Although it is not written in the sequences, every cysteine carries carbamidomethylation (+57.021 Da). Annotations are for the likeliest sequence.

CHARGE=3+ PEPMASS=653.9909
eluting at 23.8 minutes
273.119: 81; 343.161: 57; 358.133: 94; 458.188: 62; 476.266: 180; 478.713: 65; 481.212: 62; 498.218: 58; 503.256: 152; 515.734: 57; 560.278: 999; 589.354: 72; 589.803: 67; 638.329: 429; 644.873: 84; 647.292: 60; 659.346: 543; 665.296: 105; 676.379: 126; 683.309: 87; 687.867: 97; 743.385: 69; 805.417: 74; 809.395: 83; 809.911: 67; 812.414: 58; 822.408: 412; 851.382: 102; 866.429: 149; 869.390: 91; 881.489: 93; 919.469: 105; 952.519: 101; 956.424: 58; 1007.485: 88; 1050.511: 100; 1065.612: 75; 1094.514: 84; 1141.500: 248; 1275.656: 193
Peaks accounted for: {"343.161": "b3", "358.133": "internal NDQ", "458.188": "b4", "476.266": "y4", "589.354": "y5", "589.803": "y10++", "638.329": "y11++", "659.346": "y6-NH3", "676.379": "y6", "687.867": "y12++", "743.385": "y13-NH3++", "805.417": "y7", "809.395": "y14++", "866.429": "y15++", "919.469": "y8", "1050.511": "y9", "1275.656": "y11"}
Candidates:
1. DLNDQVPKMNESIAMVR (very high, 99%)
Elemental formula: C81H138N24O28S2; Theoretical neutral mass: 1958.9554 Da; Mass error: -2.3 ppm; Share of listed intensity explained: 43%; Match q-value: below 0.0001; Measured neutral mass: 1958.951 Da
Apparently also in the isolation window: NAHSATTWSGQYVGGAEAR, charge 3, m/z 654.97; its peaks: b5 481.212, y5 503.256, y6 560.278, b7 683.309, y8 822.408, b8 869.390, b9 956.424, y10 1007.485, b11 1141.500

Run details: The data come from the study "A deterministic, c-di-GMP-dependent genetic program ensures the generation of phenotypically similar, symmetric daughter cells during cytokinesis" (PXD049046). The biological source of the sample is Myxococcus xanthus. The sample: material: cells; treatment: biotin 100 µM and cephalexin 35 µg/ml; time: 4 h; medium: 1% CTT liquid medium; extract: streptavidin enrichment of biotinylated proteins, on-bead tryptic digest. Digestion: trypsin. Mass spectrometer: Orbitrap Exploris 480. Fragmentation method: HCD.